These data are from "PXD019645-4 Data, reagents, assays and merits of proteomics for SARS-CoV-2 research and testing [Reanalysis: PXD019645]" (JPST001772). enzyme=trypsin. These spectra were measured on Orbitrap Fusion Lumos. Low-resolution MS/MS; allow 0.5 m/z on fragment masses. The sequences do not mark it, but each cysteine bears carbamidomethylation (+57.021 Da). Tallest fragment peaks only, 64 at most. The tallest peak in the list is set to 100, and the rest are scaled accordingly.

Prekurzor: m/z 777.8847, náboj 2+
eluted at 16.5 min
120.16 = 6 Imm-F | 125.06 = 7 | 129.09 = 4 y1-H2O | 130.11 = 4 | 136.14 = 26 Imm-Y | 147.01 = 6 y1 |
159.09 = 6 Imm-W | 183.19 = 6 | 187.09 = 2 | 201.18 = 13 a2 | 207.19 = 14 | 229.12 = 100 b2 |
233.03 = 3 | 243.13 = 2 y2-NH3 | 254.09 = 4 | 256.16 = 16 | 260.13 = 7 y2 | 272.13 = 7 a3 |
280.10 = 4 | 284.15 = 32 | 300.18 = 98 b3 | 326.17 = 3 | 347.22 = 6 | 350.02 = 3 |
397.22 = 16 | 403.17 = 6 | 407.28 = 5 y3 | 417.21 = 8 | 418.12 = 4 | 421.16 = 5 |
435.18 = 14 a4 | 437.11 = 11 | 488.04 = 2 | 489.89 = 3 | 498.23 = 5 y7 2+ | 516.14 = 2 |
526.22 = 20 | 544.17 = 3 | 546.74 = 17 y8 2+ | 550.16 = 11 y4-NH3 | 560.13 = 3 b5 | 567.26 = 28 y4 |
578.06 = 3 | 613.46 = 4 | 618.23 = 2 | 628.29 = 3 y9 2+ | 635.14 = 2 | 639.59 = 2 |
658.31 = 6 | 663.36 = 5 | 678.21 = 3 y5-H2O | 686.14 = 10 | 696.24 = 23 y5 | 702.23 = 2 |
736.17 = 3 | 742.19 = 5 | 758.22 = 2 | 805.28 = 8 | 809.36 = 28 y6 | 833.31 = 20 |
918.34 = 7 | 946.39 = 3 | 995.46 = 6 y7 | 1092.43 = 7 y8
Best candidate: IDAYPWLECFIK (confidence 99%)
Modified residues: only the fixed ones | Calculated monoisotopic mass: 1553.7588 Da | Error: -2.6 ppm | Bond coverage: 10 of 11 | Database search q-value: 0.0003 | Neutral mass: 1553.755 Da | Order not fixed by the main ion series: I1-D2